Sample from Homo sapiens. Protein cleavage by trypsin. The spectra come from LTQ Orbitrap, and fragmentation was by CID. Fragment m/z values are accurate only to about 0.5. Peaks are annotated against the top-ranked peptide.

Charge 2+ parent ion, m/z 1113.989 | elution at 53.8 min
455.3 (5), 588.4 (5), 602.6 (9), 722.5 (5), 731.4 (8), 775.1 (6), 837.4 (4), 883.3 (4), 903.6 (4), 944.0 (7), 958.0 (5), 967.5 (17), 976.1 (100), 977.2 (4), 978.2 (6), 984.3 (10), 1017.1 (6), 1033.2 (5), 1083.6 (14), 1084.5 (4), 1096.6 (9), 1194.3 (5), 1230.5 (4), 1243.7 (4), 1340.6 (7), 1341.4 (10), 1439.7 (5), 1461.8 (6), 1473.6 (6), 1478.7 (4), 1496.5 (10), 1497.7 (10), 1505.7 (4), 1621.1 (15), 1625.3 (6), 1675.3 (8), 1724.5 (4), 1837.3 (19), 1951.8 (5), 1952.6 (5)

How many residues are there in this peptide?
Its length is 19 residues.

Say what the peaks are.
b5 (602.6) | y6 (722.5) | b6 (731.4) | y7 (837.4) | y17++ (976.1) | y8 (984.3) | y9 (1083.6) | y9 13C (1084.5) | b11 (1243.7) | y11 (1340.6) | y12 (1439.7) | y13-H2O (1478.7) | y13 (1496.5) | y13 13C (1497.7) | b13 (1505.7) | b17 (1951.8) | b17 13C (1952.6)

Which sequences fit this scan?
YIPEVEGVEQVM[Oxidation]DDESDEK
Confidence: 99%
Also possible: none close

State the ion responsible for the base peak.
It is y17++ at m/z 976.1: the last 17 residues (PEVEGVEQVMDDESDEK), charge 2+.

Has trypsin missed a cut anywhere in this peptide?
None were missed.